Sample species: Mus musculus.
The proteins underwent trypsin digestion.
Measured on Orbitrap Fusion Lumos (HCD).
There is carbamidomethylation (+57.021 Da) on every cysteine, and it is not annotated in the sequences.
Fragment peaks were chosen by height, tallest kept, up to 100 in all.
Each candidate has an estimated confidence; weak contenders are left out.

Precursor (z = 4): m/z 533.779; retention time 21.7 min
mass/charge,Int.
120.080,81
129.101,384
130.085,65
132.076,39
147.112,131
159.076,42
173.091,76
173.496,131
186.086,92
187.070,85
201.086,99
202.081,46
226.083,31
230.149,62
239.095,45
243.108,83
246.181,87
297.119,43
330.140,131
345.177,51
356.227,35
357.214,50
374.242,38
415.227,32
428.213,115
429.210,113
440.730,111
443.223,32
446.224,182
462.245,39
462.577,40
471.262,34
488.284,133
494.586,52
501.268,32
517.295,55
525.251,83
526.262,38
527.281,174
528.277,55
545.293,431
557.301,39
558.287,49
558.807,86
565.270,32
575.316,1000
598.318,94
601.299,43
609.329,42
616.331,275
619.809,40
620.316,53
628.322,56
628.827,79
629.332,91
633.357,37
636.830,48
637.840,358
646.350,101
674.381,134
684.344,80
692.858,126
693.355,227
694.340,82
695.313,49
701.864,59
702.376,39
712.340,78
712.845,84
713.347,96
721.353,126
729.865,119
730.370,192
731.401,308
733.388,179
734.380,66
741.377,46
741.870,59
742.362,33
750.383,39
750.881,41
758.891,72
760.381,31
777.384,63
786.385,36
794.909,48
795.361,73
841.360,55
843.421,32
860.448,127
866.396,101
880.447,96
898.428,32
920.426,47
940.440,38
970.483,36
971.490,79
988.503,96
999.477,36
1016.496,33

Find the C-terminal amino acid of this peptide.
That is lysine (K).

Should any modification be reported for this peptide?
No modifications to list.

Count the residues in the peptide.
The peptide has 20 residues.

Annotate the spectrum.
y1-H2O: 129.101
y1-NH3: 130.085
y1: 147.112
int(GT): 159.076
b3^2: 173.091
int(AN): 186.086
int(EG): 187.070
int(SN): 202.081
b2: 230.149
int(NQ): 243.108
y2: 246.181
int(SNQ): 330.140
b3: 345.177
y3-H2O: 356.227
y3-NH3: 357.214
y3: 374.242
int(QGTK): 415.227
b4-H2O: 428.213
int(VSNQ): 429.210
int(KQEG): 443.223
b4: 446.224
y4-NH3: 471.262
y4: 488.284
a5: 517.295
b5-H2O: 527.281
b5: 545.293
y5-H2O: 557.301
y5-NH3: 558.287
y10^2: 558.807
y5: 575.316
b6-H2O: 598.318
y11^2: 609.329
b6: 616.331
b12-NH3^2: 628.322
y12-H2O^2: 628.827
y12-NH3^2: 629.332
b12^2: 636.830
y12^2: 637.840
y6: 674.381
y13-H2O^2: 692.858
y13-NH3^2: 693.355
y13^2: 701.864
a7: 702.376
b7-NH3: 713.347
b14-NH3^2: 721.353
b14^2: 729.865
b7: 730.370
y7: 731.401
y14-NH3^2: 750.383
y14-NH3^2 isotope: 750.881
y14^2: 758.891
y8-NH3: 843.421
y8: 860.448
b9-NH3: 898.428
y9-H2O: 970.483
y9-NH3: 971.490
y9: 988.503
b10-NH3: 999.477
b10: 1016.496

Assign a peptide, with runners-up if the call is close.
KTDTVANQGTKQEGVSNQVK [99%]

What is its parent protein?
Ribosome-binding protein 1 (Rrbp1, Q99PL5), residues 742 to 761.

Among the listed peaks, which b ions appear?
b2, b3, b4, b5, b6, b7, b10, b12 and b14.

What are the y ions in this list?
y1, y2, y3, y4, y5, y6, y7, y8, y9, y10, y11, y12, y13 and y14.